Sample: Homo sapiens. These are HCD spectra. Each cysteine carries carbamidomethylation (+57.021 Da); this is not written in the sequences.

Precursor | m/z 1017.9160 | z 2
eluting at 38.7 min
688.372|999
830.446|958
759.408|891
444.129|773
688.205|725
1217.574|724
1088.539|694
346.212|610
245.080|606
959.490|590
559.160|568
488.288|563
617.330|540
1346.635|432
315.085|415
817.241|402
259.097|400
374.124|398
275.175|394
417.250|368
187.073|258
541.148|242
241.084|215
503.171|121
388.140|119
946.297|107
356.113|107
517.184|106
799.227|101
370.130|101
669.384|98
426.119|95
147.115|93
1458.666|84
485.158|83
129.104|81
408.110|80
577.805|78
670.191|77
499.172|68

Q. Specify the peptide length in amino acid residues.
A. 20 residues long.

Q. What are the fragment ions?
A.
| m/z | ion |
|---|---|
| 147.115 | y1 |
| 275.175 | y3 |
| 346.212 | y4 |
| 417.250 | y5 |
| 488.288 | y6 |
| 617.330 | y7 |
| 688.372 | y8 |
| 759.408 | y9 |
| 830.446 | y10 |
| 959.490 | y11 |
| 1088.539 | y12 |
| 1217.574 | y13 |
| 1346.635 | y14 |
| 259.097 | b2 |
| 129.104 | y1-18 |
| 241.084 | b2-18 |
| 187.073 | int EG |
| 245.080 | int ED |
| 356.113 | int EDE-18 |
| 370.130 | int EEE-18 |
| 374.124 | int EDE |
| 388.140 | int EEE |
| 503.171 | int EDEE |
| 517.184 | int EEEE |

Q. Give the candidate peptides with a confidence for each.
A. EEGEDEEEEEAAAEAAAGAK (0.98)

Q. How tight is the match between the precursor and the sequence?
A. The mass error is -0.5 ppm, as the calculated m/z is 1017.9165.

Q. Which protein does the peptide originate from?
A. Nucleosome assembly protein 1-like 5 (NAP1L5, Q96NT1), residues 149 to 168.

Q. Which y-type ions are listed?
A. y1, y3, y4, y5, y6, y7, y8, y9, y10, y11, y12, y13 and y14.

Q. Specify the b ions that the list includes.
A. b2.